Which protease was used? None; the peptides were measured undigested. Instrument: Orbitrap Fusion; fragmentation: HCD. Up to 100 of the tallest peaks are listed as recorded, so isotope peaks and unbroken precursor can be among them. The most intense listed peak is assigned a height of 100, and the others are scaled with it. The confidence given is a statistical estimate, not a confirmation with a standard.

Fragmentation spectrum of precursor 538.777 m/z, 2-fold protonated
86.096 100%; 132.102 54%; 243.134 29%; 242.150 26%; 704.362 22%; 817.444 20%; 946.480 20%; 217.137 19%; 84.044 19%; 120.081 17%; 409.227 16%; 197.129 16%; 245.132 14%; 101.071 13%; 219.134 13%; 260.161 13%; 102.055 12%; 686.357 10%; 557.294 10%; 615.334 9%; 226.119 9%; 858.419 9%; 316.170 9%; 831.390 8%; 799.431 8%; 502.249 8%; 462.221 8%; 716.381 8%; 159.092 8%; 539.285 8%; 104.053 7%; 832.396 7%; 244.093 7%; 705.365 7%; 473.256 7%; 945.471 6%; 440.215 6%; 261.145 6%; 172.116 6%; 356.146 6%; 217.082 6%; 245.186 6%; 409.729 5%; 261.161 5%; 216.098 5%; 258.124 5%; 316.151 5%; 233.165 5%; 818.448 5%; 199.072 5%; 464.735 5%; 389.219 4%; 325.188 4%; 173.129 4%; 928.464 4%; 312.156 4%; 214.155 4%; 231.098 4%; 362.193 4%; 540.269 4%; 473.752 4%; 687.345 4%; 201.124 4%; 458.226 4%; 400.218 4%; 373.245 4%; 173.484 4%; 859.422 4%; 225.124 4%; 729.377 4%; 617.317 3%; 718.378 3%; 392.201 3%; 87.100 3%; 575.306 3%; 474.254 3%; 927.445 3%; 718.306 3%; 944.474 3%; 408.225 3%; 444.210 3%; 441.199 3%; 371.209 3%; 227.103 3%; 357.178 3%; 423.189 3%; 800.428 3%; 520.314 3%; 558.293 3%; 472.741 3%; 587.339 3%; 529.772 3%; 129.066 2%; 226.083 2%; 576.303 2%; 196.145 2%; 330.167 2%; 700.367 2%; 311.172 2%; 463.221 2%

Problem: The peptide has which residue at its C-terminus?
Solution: Leucine or isoleucine, symbol L/I.

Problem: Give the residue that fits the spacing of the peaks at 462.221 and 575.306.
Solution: The residue matching the gap of 113.085 is leucine or isoleucine (L/I), residue mass 113.084.

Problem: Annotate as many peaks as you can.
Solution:
- 132.10: y1 +L
- 219.13: y2 +S
- 462.22: y4 +NE
- 575.31: y5 +I
- 245.13: b2 +ML
- 316.17: b3 +A
- 502.25: b4 +W
- 615.33: b5 +I
- 729.38: b6 +N
- 858.42: b7 +E
- 201.12: y2-H2O
- 330.17: y3-H2O
- 444.21: y4-H2O
- 557.29: y5-H2O
- 927.45: b8-H2O
- 217.14: a2
- 474.25: a4
- 587.34: a5
- 529.77: p-H2O^2
- 357.18: INE internal
- 371.21: LAW internal
- 84.04: imm. E-H2O
- 86.10: imm. L/I
- 102.06: imm. E
- 104.05: imm. M
- 159.09: imm. W
- 87.10: imm. L/I 13C
- 463.22: y4 13C
- 558.29: y5-H2O 13C
- 859.42: b7 13C

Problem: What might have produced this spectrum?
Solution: MLAWINESL
How sure: confident

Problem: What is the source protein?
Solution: Microtubule-associated protein RP/EB family member 1 (MAPRE1, Q15691), residues 20 to 28.

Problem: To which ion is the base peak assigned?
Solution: Peak m/z 86.096 -> imm. L/I: the immonium ion of leucine or isoleucine.